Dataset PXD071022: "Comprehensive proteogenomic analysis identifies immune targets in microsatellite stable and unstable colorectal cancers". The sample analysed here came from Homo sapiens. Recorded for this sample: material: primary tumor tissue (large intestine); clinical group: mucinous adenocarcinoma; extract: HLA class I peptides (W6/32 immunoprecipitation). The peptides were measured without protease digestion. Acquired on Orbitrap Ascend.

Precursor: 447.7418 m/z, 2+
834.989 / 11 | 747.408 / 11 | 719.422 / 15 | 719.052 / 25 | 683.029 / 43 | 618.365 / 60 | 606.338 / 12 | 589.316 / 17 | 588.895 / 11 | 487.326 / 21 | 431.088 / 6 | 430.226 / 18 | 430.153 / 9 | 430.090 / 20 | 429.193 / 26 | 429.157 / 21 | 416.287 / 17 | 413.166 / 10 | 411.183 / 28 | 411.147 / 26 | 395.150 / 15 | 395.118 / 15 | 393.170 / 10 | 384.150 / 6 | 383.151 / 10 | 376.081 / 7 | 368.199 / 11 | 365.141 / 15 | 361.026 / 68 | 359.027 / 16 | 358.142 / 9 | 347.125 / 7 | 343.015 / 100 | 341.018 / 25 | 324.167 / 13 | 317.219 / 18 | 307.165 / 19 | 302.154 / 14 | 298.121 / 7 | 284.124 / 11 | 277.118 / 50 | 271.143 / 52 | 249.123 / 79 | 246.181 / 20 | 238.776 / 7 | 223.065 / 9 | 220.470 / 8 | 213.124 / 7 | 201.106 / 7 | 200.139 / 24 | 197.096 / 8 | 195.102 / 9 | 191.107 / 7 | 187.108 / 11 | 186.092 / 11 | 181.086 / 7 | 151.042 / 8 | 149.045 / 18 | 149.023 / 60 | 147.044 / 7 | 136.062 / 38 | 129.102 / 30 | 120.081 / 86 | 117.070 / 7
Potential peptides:
- FEMAVAKV 0.99
Monoisotopic mass: 893.4681 Da; Mass error: +1.1 ppm; Intensity explained: 27%; Bond coverage: 6 of 7; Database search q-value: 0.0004; Species: Homo sapiens; Precursor neutral mass: 893.469 Da; Residues whose order the peaks leave open: K7-V8
Annotated peaks: 246.181 (y2) | 317.219 (y3) | 416.287 (y4) | 487.326 (y5) | 618.365 (y6) | 747.408 (y7) | 277.118 (b2) | 249.123 (a2) | 302.154 (int(MAV)) | 120.081 (imm F)